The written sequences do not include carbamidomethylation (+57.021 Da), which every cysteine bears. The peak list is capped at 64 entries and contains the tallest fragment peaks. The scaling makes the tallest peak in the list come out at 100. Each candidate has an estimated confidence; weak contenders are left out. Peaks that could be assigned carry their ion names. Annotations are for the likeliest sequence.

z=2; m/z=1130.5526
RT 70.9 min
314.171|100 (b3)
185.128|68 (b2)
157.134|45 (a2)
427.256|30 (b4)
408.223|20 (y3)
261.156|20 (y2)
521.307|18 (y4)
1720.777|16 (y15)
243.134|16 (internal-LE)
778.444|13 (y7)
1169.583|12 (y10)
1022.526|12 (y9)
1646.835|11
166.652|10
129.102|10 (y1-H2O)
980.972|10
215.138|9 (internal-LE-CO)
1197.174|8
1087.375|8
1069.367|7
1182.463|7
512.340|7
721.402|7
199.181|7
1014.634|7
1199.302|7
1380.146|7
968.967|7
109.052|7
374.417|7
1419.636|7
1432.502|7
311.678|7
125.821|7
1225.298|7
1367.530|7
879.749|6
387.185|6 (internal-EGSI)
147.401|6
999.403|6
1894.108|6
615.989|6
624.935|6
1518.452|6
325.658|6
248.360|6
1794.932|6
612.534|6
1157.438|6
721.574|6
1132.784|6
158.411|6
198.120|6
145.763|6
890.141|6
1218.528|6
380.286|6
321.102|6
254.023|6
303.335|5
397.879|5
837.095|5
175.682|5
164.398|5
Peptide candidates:
#1 ALELLN[Deamidated]SGYEFDEGSIIFNK (99%)
Modifications: deamidation on N6
Molecular formula: C103H154N22O35
Matched intensity: 55%
Bond coverage: 10 of 19
From protein: ATP synthase F(1) complex subunit gamma, mitochondrial (ATP5F1C, P36542)
Position in protein: 170-189
Taxon: Homo sapiens

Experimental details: The sample comes from Homo sapiens. Experimental condition: clinical group: histologically normal; time: adult; material: liver; extract: basic reversed-phase peptide fractionation; method: basic reversed-phase fractionation, LTQ Orbitrap Velos; fraction: 24. Frag. method: HCD.